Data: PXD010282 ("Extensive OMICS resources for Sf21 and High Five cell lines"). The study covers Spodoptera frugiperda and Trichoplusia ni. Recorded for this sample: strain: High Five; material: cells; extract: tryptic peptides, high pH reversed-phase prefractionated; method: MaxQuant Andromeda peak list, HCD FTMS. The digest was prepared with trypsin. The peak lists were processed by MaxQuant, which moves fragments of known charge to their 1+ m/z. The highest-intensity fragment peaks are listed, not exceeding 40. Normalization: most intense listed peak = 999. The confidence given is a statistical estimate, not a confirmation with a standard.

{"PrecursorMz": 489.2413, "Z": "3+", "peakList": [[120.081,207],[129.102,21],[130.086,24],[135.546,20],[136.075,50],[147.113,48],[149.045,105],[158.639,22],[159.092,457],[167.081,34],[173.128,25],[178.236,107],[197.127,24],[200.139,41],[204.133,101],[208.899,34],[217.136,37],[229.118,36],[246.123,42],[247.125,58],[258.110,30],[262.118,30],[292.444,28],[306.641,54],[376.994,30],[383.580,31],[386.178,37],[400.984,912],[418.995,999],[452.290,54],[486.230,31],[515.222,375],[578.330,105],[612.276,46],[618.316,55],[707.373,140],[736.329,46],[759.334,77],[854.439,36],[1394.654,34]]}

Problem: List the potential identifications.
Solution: DRNEPFEFNLGK
Certainty: secure

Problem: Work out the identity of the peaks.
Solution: imm F 120.081; y1-18 129.102; y1-17 130.086; y1 147.113; y2 204.133; b4^2 258.110; b5^2 306.641; b3 386.178; b4 515.222; y5 578.330; b5 612.276; y6 707.373; b6 759.334; y7 854.439

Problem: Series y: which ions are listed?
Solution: y1, y2, y5, y6 and y7.

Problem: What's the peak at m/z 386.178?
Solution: m/z 386.178 = b3; the first 3 residues (DRN), charge 1+.

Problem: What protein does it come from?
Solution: peptidylprolyl isomerase (LOC118269798, A0A2H1W3B0, Spodoptera frugiperda), residues 56 to 67; it is shared, with other genes numbering 1.

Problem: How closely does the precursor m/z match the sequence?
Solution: From the calculated m/z, 489.2405, an error of +1.6 ppm follows.